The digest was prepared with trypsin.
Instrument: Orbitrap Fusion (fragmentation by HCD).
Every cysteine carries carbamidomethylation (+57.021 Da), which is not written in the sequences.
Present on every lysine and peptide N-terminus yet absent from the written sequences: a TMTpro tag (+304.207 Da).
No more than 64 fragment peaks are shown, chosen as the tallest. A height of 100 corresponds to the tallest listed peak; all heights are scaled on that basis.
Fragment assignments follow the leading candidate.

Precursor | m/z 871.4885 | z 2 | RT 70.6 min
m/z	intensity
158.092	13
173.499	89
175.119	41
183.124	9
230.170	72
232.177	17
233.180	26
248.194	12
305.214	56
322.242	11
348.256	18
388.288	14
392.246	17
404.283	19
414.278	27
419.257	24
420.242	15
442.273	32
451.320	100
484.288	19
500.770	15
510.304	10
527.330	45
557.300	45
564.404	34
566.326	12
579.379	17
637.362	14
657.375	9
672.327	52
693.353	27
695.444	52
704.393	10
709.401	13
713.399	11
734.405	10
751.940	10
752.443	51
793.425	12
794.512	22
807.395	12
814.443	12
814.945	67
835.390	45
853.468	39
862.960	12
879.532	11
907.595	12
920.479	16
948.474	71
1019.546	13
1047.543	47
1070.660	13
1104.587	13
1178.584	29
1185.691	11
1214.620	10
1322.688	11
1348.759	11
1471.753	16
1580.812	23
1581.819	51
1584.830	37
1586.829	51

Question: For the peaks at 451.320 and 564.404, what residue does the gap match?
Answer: Peak-to-peak difference 113.084; matches leucine or isoleucine (L/I), residue mass 113.084.

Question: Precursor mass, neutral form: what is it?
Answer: First m/z − 1.00728, then × 2: 1740.962 Da.

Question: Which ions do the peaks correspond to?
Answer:
451.320: y1
948.474: b5
305.214: whole tag
695.444: y3
672.327: b3
1047.543: b6
557.300: b2
835.390: b4
564.404: y2
442.273: b1
1178.584: b7
414.278: a1
794.512: y4
920.479: a5
1070.660: y6
1019.546: a6
907.595: y5
807.395: a4
1185.691: y7

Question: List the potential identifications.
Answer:
1. HDDYLVMLK 90%

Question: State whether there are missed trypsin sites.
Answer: The peptide contains none.